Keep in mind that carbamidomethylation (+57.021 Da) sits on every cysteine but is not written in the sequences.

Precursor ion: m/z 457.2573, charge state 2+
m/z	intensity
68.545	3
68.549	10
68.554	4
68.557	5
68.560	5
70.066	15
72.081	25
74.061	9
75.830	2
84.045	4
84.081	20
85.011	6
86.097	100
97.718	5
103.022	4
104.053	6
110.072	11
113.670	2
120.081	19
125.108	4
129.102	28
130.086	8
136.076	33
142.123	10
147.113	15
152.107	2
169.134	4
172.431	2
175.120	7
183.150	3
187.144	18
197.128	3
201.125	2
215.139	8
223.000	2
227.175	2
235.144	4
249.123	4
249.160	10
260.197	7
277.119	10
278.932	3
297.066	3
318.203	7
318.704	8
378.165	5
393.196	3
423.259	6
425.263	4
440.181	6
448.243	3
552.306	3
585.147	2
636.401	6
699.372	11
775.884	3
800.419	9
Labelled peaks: 147.113 y1 +K, 260.197 y2 +L, 423.259 y3 +Y, 552.306 y4 +E, 699.372 y5 +F, 800.419 y6 +T, 215.139 b2 +LT, 129.102 y1-H2O, 130.086 y1-NH3, 197.128 b2-H2O, 187.144 a2, 249.123 int TF, 277.119 int FE, 378.165 int TFE, 440.181 int FEY, 74.061 Imm-T, 84.045 Imm-E-H2O, 84.081 Imm-K-NH3, 86.097 Imm-L/I, 120.081 Imm-F, 136.076 Imm-Y
Proposed peptides:
  LTFEYLK | very strong
Mods: none; Precursor mass error: +4.8 ppm

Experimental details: Organism(s): Staphylococcus aureus. Sample details: material: cytoplasmic proteins; method: label-free nanoLC-MS/MS. The proteins underwent trypsin digestion.